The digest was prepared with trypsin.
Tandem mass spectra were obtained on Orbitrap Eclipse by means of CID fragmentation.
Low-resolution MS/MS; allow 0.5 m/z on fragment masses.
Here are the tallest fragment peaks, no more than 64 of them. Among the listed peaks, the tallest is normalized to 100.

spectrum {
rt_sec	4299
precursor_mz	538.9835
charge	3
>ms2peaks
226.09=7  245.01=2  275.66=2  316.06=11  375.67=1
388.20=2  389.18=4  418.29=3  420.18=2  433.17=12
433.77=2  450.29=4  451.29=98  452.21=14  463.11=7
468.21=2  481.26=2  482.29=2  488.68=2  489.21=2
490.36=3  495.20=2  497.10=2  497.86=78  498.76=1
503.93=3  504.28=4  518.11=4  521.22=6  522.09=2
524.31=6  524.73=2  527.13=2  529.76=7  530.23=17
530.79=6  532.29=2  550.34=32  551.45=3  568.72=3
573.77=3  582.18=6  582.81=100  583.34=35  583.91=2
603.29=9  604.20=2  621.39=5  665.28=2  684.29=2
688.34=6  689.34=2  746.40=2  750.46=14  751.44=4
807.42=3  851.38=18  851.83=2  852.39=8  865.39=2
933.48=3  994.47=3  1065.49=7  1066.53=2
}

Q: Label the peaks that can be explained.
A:
- 226.09: y1^2
- 275.66: y2^2
- 418.29: b1
- 433.17: b5^2 or y5^2
- 451.29: y1
- 452.21: y1+i
- 497.86: b6^2
- 550.34: y2
- 551.45: y2+i
- 573.77: b8-H2O^2
- 582.81: b8^2
- 603.29: b3
- 604.20: b3+i
- 621.39: y3
- 750.46: y4 or b4
- 994.47: b6
- 1065.49: b7
- 1066.53: b7+i

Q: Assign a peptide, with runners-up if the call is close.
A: [+304.2071]-LGQFDEAVK[+304.2071]
Assignment confidence: firm

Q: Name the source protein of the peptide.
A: DNA polymerase III subunit alpha (KY5_2042c, A0A291Q5I5), residues 165 to 173.

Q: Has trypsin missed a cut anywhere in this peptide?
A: No missed cleavages.